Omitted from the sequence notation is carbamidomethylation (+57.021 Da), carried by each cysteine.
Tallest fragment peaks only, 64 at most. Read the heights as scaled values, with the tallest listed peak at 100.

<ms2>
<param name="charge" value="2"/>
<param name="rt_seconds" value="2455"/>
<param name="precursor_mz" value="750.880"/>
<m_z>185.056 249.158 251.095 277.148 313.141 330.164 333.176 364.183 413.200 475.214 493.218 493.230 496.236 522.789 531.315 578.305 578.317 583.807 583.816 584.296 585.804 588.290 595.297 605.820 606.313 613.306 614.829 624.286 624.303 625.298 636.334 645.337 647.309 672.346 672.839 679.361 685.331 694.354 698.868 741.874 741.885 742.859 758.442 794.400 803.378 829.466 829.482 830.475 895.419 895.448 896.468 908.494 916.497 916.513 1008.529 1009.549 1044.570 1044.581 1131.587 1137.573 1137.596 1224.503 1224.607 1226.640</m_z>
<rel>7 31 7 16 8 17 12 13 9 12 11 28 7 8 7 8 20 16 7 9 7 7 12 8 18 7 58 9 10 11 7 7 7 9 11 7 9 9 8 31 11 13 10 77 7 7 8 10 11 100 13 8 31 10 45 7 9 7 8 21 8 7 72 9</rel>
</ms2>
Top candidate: LYSELTGIQYGEK (very strong)
PTMs: none; Formula: C68H105N15O23; Calculated mass: 1499.7508 Da; Matched intensity: 52%; Cleavages seen: 8 of 12; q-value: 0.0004; Precursor neutral mass: 1499.745 Da
Interpreted peaks:
249.158  a2
330.164  internal SEL
333.176  y3
364.183  b3
475.214  b4-H2O
493.230  b4
496.236  y4
578.317  a5
606.313  b5
624.303  y5
685.331  y12-H2O++
741.874  prec-H2O++
794.400  y7
895.448  y8
1008.529  y9
1137.573  y10
1224.607  y11

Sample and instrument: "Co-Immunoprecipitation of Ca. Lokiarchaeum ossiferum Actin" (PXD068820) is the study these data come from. Sample origin: Candidatus Lokiarchaeum ossiferum. Recorded for this sample: material: formaldehyde-crosslinked cell lysate; treatment: anti-Lokiactin antibody pull-down; extract: immunoprecipitation, on-bead digest. Proteolysis: trypsin. For these measurements the instrument was timsTOF HT.